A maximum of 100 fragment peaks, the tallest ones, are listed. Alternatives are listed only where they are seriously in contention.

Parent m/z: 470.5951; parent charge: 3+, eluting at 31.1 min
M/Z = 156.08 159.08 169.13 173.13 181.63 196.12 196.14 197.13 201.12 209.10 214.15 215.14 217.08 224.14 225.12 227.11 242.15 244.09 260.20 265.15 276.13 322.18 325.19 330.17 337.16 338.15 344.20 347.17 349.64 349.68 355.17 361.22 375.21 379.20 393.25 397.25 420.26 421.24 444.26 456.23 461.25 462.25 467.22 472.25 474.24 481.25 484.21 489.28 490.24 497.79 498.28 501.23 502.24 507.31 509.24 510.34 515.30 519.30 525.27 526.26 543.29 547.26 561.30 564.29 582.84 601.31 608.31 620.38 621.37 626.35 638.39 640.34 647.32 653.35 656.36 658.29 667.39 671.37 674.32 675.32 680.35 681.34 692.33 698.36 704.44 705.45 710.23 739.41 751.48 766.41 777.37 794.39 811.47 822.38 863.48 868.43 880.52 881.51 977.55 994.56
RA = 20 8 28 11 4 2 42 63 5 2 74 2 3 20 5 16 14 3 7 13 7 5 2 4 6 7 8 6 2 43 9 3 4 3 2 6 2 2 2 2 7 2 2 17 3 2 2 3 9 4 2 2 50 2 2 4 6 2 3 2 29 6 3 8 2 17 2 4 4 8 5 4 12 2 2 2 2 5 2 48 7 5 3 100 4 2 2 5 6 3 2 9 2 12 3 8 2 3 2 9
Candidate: SASGINELQLHKL
P(correct): 0.90
Formula: C61H104N18O20; Precursor mass error: -2.8 ppm; Protein: Vacuolar membrane protease (PFF1, P38244); Taxon: Saccharomyces cerevisiae; Order not fixed by the main ion series: S1-A2, G4-I5, K12-L13
Peak annotations: b2 = 159.08 | y2 = 260.20 | y3 = 397.25 | y8-NH3^2 = 489.28 | y8^2 = 497.79 | y4 = 510.34 | y10^2 = 582.84 | y5-NH3 = 621.37 | y11^2 = 626.35 | y5 = 638.39 | y12-NH3^2 = 653.35 | y6 = 751.48 | y7-NH3 = 863.48 | y7 = 880.52 | y8-NH3 = 977.55 | y8 = 994.56

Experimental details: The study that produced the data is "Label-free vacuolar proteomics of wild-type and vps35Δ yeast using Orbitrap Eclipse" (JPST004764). The analysed material came from Saccharomyces cerevisiae. Vacuole isolation from stationary-phase cells; digestion with the Preomics iST kit; label-free DDA on an Orbitrap Eclipse with FAIMS (-45/-65 V); Proteome Discoverer search against UniProt yeast, 1% FDR. The protease here was trypsin. MS instrument: Orbitrap Eclipse | fragmentation: HCD.